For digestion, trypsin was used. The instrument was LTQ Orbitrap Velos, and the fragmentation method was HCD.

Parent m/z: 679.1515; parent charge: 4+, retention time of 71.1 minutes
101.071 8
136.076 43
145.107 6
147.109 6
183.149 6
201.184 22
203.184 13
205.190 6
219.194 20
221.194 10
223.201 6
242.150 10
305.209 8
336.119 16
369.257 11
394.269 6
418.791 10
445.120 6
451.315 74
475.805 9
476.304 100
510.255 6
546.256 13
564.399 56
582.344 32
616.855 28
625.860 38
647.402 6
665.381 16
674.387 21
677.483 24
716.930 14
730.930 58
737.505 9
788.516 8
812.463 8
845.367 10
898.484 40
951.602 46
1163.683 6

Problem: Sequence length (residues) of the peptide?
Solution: 16 residues.

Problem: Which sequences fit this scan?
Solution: (itraq8)-K(itraq8)VDPDSPLYGDLQLLK(itraq8)
Match probability: 99%

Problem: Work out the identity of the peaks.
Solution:
* 101.071 = Imm-Q
* 136.076 = Imm-Y
* 242.150 = internal-LQ
* 305.209 = whole tag
* 336.119 = internal-YGD
* 369.257 = b1++
* 418.791 = b2++
* 451.315 = y1+
* 476.304 = b3++
* 510.255 = internal-PDSPL
* 546.256 = internal-PLYGD
* 564.399 = y2+
* 582.344 = b5++
* 616.855 = b6-H2O++
* 625.860 = b6++
* 665.381 = b7-H2O++
* 674.387 = b7++
* 677.483 = y3+
* 730.930 = b8++
* 737.505 = b1+
* 788.516 = y4-NH3+
* 812.463 = b9++
* 898.484 = b11++
* 951.602 = b3+
* 1163.683 = b5+